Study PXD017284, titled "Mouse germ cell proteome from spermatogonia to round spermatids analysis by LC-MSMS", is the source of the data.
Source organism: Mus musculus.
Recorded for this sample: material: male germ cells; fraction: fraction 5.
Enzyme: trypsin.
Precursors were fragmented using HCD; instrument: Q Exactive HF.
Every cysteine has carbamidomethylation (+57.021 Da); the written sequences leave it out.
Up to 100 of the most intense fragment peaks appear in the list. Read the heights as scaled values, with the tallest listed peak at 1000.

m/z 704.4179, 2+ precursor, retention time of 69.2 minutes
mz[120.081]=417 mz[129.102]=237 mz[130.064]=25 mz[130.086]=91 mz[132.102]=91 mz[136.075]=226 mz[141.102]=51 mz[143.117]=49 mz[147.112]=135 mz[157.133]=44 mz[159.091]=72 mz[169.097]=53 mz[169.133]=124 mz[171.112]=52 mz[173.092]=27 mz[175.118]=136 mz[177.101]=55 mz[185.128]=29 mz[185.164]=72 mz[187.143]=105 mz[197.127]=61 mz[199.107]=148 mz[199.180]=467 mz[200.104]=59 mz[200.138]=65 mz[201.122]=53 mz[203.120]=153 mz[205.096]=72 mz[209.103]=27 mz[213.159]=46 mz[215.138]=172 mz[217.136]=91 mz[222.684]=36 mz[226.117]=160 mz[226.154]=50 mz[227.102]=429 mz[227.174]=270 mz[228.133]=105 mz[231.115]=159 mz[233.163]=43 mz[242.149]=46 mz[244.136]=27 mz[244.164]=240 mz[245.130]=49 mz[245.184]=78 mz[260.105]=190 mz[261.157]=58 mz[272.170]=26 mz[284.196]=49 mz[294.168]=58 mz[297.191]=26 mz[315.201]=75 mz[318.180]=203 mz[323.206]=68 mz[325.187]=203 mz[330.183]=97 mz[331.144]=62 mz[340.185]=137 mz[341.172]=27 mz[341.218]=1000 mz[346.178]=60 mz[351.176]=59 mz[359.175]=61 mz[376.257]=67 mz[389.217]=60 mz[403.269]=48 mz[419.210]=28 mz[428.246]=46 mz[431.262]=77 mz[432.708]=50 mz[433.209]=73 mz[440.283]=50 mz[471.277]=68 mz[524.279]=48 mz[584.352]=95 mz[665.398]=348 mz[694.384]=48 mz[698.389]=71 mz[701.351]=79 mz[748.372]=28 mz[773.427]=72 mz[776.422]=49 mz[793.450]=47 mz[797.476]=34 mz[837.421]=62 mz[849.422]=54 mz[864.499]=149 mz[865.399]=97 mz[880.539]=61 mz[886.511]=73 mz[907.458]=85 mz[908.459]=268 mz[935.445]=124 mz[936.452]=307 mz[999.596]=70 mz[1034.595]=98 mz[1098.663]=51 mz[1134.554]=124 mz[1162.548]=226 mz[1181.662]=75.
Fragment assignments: 147.112: y(1)+ +K, 244.164: y(2)+ +P, 341.218: y(3)+ +P, 440.283: y(4)+ +V, 665.398: y(6)+ +PQ, 793.450: y(7)+ +Q, 864.499: y(8)+ +A, 1034.595: y(10)+ +GI, 1181.662: y(11)+ +F, 227.174: b(2)+ +LL, 431.262: b(4)+ +FG, 129.102: y(1)-H2O+, 130.086: y(1)-NH3+, 226.154: y(2)-H2O+, 323.206: y(3)-H2O+, 776.422: y(7)-NH3+, 199.180: a(2)+, 403.269: a(4)+, 242.149: int GIA, 318.180: int LFG, 325.187: int PQV, 389.217: int FGIA, 120.081: immonium F
Suggested sequence: LLFGIAQPQVPPK
Certainty: high, 99%
Elemental formula: C68H110N16O16
Error: -5.2 ppm
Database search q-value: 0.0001
Source protein: GPI-anchor transamidase component PIGS (Pigs, Q6PD26)
Species: Mus musculus
Measured neutral mass: 1406.821 Da